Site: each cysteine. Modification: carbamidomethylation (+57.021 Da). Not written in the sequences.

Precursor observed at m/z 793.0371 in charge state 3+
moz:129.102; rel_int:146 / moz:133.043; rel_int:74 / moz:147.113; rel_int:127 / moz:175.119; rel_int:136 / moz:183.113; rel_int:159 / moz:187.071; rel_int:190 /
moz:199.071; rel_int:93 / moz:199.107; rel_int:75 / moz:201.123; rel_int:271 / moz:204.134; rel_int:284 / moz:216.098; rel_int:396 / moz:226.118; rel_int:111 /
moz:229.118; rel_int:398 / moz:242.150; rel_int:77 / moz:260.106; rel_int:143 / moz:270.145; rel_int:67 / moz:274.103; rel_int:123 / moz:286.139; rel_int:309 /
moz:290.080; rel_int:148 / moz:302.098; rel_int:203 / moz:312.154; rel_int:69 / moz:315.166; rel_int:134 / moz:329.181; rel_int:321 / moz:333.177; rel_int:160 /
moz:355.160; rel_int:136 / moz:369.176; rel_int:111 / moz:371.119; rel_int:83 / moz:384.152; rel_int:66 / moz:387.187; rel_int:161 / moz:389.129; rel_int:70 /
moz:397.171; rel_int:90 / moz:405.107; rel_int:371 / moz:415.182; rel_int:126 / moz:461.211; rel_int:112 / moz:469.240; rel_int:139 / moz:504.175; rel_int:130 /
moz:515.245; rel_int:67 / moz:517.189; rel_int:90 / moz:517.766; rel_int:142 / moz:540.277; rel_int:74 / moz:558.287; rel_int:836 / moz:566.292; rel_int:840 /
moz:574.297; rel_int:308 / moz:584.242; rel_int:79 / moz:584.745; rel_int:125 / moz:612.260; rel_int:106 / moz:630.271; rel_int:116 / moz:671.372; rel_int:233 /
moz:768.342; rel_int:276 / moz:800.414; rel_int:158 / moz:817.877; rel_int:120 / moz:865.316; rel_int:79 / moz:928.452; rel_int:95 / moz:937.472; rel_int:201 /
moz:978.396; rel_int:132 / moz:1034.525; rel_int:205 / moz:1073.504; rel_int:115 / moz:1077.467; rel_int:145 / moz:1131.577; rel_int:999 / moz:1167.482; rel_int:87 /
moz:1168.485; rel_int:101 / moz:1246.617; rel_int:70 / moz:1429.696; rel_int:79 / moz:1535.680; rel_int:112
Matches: {"LDGESQLVCEDPPHELPQEGK": 0.99}
Modifications: only the fixed ones | Theoretical neutral mass: 2376.0904 Da | Explained intensity: 82% | Protein's organism: Homo sapiens
Annotated peaks: y10 = 1131.577 | y10²⁺ = 566.292 | y5 = 558.287 | b2 = 229.118 | SQ internal = 216.098 | CED internal = 405.107 | SQL internal = 329.181 | b3 = 286.139 | PPHEL internal = 574.297 | y2 = 204.134 | y13²⁺ = 768.342 | a2 = 201.123 | y6 = 671.372 | y9 = 1034.525 | DGE internal = 302.098 | y8 = 937.472 | GE internal = 187.071 | a4 = 387.187 | y3 = 333.177 | y7 = 800.414 | CE internal = 290.080 | y1-H2O = 129.102 | VC internal = 260.106 | y9²⁺ = 517.766 | y8²⁺ = 469.240 | PQE internal = 355.160 | y3-H2O = 315.166 | VCED internal = 504.175 | y1 = 147.113 | b4 = 415.182 | GES internal = 274.103 | y14²⁺ = 817.877 | b6 = 630.271 | PPHE internal = 461.211 | y13 = 1535.680 | PQ internal = 226.118 | b6-H2O = 612.260 | b4-H2O = 397.171 | QL internal = 242.150 | y5-H2O = 540.277 | immonium C(cam) = 133.043 | DGES internal = 389.129

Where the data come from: Organism(s): Homo sapiens. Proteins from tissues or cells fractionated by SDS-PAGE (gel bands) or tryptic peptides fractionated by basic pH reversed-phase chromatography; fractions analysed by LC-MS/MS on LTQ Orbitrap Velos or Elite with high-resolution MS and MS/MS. The sample: clinical group: histologically normal; time: adult; material: gallbladder; extract: basic reversed-phase peptide fractionation; method: basic reversed-phase fractionation, LTQ Orbitrap Elite; fraction: 17. For these spectra the fragmentation method was HCD.